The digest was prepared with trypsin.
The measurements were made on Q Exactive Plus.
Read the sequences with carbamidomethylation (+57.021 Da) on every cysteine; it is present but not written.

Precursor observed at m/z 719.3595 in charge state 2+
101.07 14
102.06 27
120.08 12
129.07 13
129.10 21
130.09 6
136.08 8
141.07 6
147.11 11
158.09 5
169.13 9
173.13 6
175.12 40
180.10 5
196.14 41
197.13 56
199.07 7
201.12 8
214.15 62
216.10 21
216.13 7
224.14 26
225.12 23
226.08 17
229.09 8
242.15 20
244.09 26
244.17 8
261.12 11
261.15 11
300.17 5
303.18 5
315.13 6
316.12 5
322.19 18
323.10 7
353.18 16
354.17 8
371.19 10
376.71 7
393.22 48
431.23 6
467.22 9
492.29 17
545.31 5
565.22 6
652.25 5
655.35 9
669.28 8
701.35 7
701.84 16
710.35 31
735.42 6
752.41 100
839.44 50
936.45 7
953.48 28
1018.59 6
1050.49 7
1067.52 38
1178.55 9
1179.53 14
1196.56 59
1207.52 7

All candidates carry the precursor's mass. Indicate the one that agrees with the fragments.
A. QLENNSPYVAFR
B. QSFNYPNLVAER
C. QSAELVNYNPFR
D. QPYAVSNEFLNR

It is A, QLENNSPYVAFR. Matches (b and y ions) = 13 for A, 2 for B, 3 for C and 1 for D.

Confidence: 0.99
Ion assignments: 752.41 is y6; 214.15 is a2; 1196.56 is y10; 839.44 is y7; 393.22 is y3; 175.12 is y1; 1067.52 is y9; 710.35 is parent-18^2; 953.48 is y8; 102.06 is imm. E; 224.14 is b2-18; 244.09 is int. EN; 225.12 is b2-17; 216.10 is int. EN-28; 242.15 is b2; 322.19 is y2; 226.08 is int. EN-18; 492.29 is y4; 353.18 is b3-18; 101.07 is a1; 1179.53 is y10-17; 120.08 is imm. F; 261.12 is int. PY; 371.19 is b3; 467.22 is b4-18; 1178.55 is y10-18; 655.35 is y5; 669.28 is b6-17; 229.09 is int. NN; 136.08 is imm. Y; 354.17 is b3-17; 1050.49 is y9-17; 376.71 is y6^2; 936.45 is y8-17; 431.23 is int. PYVA; 158.09 is y1-17; 316.12 is int. NNS